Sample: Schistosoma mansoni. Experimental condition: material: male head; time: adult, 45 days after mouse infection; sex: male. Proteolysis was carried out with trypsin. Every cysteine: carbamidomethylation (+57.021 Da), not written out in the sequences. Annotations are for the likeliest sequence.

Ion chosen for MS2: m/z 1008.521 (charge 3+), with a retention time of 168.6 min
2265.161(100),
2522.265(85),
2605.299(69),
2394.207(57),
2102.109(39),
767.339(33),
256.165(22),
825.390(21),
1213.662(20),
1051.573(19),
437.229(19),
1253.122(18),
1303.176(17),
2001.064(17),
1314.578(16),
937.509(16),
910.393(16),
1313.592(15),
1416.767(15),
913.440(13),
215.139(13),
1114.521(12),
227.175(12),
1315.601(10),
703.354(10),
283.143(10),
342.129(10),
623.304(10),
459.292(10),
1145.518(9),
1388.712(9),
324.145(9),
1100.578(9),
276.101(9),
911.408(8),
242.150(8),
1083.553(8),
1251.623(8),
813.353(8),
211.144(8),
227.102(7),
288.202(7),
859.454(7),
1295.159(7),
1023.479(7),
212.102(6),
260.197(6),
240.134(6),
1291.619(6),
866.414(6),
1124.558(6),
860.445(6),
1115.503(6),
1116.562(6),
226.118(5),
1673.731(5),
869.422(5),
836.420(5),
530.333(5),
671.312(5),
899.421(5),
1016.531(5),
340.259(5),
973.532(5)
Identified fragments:
227.175 int LL
242.150 int AAV
256.165 b_3
276.101 int M[Oxidation]Q
703.354 y_6
1023.479 b_9
1051.573 y_20++
1124.558 y_21-NH3++
1253.122 y_23-NH3++
1416.767 y_13
2001.064 y_19
2102.109 y_20
2265.161 y_21
2394.207 y_22
2522.265 y_23
2605.299 y_24-CH4SO
Ranking:
1. IAAVM[Oxidation]QEYTQSGGVRPFGVSLLVAGWDR - probable, 90%
Modified residues: oxidation on M5
Explained intensity: 52%
Backbone bonds with an ion: 8 of 27
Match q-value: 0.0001
From protein: Proteasome subunit alpha type (A0A3Q0KH81)
Taxon: Schistosoma mansoni